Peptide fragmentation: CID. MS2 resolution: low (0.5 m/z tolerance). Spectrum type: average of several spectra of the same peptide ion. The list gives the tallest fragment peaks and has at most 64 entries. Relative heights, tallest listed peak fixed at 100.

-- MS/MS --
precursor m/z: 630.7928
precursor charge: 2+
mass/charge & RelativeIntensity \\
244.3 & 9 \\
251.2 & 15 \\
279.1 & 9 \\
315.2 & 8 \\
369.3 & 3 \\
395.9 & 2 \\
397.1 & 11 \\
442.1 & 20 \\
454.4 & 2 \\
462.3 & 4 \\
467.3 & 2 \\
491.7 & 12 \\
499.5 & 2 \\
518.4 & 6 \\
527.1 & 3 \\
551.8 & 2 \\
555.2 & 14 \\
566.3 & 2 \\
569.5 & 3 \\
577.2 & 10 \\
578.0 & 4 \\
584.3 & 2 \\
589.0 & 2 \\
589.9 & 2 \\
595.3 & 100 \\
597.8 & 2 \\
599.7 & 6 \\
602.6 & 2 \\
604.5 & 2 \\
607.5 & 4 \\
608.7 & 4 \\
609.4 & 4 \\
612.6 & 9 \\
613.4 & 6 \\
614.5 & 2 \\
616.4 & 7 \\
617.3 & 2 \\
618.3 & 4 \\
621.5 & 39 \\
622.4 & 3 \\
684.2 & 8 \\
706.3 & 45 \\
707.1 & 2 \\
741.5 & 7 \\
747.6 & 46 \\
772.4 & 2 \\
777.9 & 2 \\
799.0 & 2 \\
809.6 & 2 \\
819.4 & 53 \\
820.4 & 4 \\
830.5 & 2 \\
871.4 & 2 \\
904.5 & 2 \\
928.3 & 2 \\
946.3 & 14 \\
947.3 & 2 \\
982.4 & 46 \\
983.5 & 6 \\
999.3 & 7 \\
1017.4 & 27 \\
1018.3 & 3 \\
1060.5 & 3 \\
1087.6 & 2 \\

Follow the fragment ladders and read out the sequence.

Precursor (2+) at m/z 630.7928: neutral mass 1259.571 Da.

Reading from the C-terminal end, the y series starts at water plus a proton (19.018):
y2 244.3: +225.3 = possibly K/Q + P (order not shown)
y3 315.2: +70.9 = A
y4 462.3: +147.1 = F
y5 577.2: +114.9 = D
y6 706.3: +129.1 = E
y7 819.4: +113.1 = L/I
y8 982.4: +163.0 = Y
From the end of the y ladder to the whole peptide (MH+): 278.2 = possibly D + Y, or F + M, or M + M(+15.99) (order not shown)

The b ions, taken from the N-terminus, build up from a proton (1.007):
b2 279.1: +278.1 = possibly D + Y, or F + M, or M + M(+15.99) (order not shown)
b3 442.1: +163.0 = Y
b4 555.2: +113.1 = L/I
b5 684.2: +129.0 = E
b7 946.3: +262.1 = possibly D + F, or D + M(+15.99), or M + M, or V + Y (order not shown)
b8 1017.4: +71.1 = A
From the last b ion to the whole peptide (MH+ - H2O): 225.2 = possibly K/Q + P (order not shown)

Together the steps give <278.1>YLEDFA<225.3>, with each open stretch written as its mass. Leu and Ile weigh the same, so both are written L.

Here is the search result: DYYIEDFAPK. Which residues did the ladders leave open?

278.1: DY, 278.090 by calculation
225.3: PK, 225.148 by calculation
The whole peptide comes to 1259.571 Da, against 1259.571 measured.

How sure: 0.99
Identified fragments: y2 = 244.3; a2 = 251.2; b2 = 279.1; y3 = 315.2; b3 = 442.1; y4 = 462.3; y8^2+ = 491.7; b4 = 555.2; y5 = 577.2; precursor-H2O^2+ = 621.5; b5 = 684.2; y6 = 706.3; y7 = 819.4; y7 13C = 820.4; b7-H2O = 928.3; b7 = 946.3; b7 13C = 947.3; y8 = 982.4; y8 13C = 983.5; b8-H2O = 999.3; b8 = 1017.4; b8 13C = 1018.3